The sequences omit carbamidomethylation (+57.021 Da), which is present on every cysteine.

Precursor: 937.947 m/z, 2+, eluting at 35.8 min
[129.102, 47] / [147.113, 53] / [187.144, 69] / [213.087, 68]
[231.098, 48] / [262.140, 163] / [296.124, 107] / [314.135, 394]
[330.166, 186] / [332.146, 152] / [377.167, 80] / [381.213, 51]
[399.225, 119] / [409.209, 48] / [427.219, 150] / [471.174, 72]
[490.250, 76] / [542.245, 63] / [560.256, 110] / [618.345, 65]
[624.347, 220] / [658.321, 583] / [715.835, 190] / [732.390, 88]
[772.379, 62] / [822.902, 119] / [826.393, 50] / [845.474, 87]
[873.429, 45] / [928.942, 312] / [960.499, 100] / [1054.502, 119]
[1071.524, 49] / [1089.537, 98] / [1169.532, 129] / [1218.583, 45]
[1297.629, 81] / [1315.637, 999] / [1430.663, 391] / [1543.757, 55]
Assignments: 1315.637 = y11, 658.321 = y11^2, 314.135 = b3-H2O, 1430.663 = y12, 928.942 = precursor-H2O^2, 715.835 = y12^2, 330.166 = internal TID, 262.140 = y2, 332.146 = b3, 427.219 = b4-H2O, 822.902 = y14^2, 560.256 = b5, 960.499 = y8, 1089.537 = y9, 732.390 = y6, 845.474 = y7, 1297.629 = y11-H2O, 377.167 = y3, 490.250 = y4, 471.174 = internal DPEE, 213.087 = b2-H2O, 618.345 = y5, 542.245 = b5-H2O, 772.379 = y13^2, 1543.757 = y13, 147.113 = y1, 1071.524 = y9-H2O, 231.098 = b2, 129.102 = y1-H2O, 873.429 = y15^2, 1218.583 = y10
Assignment: ETTIDPEEDLNKLDDK
Estimated probability: 99%
Elemental formula: C78H127N19O34 | Monoisotopic mass: 1873.8793 Da | Matched intensity: 85% | Measured neutral mass: 1873.879 Da | Order taken from the database: none

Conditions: Conditions of this sample: run type: standard. The fragments were produced by HCD. These are synthetic peptides, not a digest.